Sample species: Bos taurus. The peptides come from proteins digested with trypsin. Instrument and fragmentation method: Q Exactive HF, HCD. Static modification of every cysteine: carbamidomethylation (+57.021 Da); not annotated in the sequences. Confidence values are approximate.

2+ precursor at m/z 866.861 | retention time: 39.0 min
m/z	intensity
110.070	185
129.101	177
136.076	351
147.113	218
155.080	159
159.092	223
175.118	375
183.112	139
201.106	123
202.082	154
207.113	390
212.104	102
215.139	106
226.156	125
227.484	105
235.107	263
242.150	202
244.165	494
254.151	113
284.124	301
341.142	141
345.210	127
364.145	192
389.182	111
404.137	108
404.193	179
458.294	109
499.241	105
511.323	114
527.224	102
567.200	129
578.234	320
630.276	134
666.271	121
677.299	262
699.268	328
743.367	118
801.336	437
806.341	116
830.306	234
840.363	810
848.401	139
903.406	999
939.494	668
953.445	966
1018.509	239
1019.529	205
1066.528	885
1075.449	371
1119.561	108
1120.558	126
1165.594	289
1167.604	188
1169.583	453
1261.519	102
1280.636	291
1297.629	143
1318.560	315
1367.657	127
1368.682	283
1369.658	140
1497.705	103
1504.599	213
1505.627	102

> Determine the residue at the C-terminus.
Residue: lysine (K).

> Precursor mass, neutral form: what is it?
With 1.00728 as the proton mass, (m/z − 1.00728) × 2 = 1731.707 Da.

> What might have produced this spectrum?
{"MPGEGWGDPCELCPK": "secure"}

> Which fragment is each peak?
129.101: y1-H2O, 147.113: y1, 159.092: imm(W), 201.106: a2, 244.165: y2, 284.124: int. PGE, 341.142: int. PGEG, 404.193: y3, 527.224: int. PGEGW, 801.336: y14²⁺, 806.341: y6, 830.306: b8, 903.406: y7, 1075.449: y9, 1261.519: y10, 1318.560: y11, 1504.599: y13